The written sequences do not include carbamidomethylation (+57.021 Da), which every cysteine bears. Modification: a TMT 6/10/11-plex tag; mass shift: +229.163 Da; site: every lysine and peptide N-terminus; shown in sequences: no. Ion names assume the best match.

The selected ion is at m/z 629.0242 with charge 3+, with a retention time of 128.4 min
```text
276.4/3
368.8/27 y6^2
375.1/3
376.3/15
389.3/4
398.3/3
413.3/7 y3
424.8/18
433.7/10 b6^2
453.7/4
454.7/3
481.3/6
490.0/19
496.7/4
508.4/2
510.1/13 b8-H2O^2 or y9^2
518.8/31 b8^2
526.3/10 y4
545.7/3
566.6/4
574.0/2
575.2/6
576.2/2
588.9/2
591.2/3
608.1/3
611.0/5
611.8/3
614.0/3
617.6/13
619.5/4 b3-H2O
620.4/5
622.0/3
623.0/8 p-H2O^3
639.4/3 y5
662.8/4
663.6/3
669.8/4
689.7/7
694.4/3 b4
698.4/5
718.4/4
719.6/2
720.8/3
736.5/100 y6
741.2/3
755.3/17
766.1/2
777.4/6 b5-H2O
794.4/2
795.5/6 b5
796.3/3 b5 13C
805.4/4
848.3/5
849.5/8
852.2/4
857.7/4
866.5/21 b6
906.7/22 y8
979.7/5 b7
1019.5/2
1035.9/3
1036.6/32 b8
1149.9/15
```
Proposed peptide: MFEGTALGLPLLHTR
Estimated confidence: very high
PTMs: only the fixed ones
Chemical formula: C83[13C]4H142N21[15N]O22S
Calculated mass: 1884.0494 Da
Bonds covered: 9 of 14
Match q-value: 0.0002
Neutral mass: 1884.051 Da

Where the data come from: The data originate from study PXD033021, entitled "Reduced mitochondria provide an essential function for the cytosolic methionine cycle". In terms of species, the sample is from Paratrimastix pyriformis. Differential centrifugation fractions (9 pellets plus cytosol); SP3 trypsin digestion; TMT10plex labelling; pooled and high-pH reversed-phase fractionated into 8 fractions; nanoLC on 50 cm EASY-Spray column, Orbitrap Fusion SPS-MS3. Peptides were produced with trypsin as the protease. Fragmentation by CID; spectra measured on Orbitrap Fusion. Low-resolution MS/MS; allow 0.5 m/z on fragment masses.